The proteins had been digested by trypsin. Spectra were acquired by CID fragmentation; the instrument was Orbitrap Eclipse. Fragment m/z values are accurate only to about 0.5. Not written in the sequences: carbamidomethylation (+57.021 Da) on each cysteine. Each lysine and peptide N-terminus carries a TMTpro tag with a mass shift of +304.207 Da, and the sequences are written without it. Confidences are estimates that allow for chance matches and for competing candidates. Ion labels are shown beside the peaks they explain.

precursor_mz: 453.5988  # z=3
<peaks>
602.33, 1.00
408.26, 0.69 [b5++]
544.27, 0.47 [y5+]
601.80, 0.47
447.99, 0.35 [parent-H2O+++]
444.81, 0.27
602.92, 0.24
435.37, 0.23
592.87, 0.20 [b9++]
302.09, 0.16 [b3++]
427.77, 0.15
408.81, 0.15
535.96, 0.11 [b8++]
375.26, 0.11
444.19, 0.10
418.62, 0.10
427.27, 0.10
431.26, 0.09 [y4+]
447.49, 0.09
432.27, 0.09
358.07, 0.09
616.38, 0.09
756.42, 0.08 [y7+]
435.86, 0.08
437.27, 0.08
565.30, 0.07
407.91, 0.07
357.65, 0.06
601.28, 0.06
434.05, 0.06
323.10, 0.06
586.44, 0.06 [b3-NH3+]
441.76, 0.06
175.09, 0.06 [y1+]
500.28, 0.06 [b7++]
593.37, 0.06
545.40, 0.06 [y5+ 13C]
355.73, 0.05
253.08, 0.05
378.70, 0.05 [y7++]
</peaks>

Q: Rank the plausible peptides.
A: AARPDLAANR
Certainty: 0.99

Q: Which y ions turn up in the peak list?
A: y1, y4, y5 and y7.

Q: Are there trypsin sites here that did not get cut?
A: No site was missed.

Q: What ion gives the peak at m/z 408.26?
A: Assignment for m/z 408.26: b5++, i.e. the first 5 residues (AARPD), charge 2+.